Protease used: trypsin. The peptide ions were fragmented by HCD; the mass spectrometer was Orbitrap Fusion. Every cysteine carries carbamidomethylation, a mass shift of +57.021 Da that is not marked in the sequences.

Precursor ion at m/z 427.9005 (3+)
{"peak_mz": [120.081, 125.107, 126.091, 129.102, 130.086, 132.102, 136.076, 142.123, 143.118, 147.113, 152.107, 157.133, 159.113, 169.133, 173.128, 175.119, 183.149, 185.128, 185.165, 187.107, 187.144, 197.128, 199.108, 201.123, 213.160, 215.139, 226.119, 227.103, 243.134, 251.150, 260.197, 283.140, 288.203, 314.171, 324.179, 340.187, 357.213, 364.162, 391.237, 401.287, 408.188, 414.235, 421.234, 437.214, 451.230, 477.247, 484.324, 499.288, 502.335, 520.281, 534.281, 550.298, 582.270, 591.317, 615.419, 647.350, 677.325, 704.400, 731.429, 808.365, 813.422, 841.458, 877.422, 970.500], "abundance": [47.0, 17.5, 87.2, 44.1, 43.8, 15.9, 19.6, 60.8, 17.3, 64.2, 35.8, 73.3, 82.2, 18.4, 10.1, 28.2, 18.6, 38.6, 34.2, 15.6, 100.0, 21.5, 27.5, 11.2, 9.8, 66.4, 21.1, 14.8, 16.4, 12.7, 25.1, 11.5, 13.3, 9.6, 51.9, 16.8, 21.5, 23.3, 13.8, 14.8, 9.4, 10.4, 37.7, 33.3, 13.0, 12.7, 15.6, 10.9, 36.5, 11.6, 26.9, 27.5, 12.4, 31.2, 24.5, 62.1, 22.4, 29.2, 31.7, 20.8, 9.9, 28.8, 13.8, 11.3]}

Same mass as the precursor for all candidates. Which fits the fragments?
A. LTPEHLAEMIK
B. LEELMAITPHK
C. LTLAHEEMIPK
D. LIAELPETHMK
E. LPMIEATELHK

Choice A (LTPEHLAEMIK).

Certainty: almost certain, 99%
Peak labels:
mz,ion
129.102,y1-H2O
130.086,y1-NH3
147.113,y1
187.144,a2
197.128,b2-H2O
215.139,b2
260.197,y2
314.171,int(LAE)
364.162,int(PEH)
391.237,y3
421.234,y7++
451.230,int(EHLA)
477.247,int(PEHL)
520.281,y4
534.281,y9++
591.317,y5
677.325,int(PEHLAE)
704.400,y6
841.458,y7
970.500,y8